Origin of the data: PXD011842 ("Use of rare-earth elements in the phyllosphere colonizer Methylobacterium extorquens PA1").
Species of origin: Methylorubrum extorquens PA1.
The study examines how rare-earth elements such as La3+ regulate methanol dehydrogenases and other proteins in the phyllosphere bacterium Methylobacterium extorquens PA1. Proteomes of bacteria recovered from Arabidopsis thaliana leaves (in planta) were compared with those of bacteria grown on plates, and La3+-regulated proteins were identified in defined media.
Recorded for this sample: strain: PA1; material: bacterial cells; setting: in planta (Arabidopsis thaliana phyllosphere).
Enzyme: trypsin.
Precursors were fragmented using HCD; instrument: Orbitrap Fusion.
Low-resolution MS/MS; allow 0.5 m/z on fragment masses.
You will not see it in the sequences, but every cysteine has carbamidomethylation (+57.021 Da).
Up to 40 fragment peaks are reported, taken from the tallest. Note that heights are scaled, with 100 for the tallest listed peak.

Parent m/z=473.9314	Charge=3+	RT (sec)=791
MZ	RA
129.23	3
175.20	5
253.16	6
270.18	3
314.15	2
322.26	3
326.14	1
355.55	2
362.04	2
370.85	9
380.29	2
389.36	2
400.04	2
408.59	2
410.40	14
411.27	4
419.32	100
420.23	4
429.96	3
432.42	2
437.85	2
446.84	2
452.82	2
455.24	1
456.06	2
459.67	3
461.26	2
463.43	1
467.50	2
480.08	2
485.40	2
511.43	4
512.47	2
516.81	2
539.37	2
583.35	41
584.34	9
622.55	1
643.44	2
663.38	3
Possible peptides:
  LRPTDPPSPQRR 0.99
Modifications: none; Explained intensity: 71%; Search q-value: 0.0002; Precursor neutral mass: 1418.772 Da; Residues the ladder does not order: L1-R2, P3-D5, S8-R11
Fragment ions:
175.20 → y1
643.44 → y5
322.26 → y5²⁺
370.85 → y6²⁺
419.32 → y7²⁺
270.18 → b2
583.35 → b5
539.37 → y4-NH3
253.16 → b2-NH3
663.38 → b6-NH3
584.34 → b5 isotope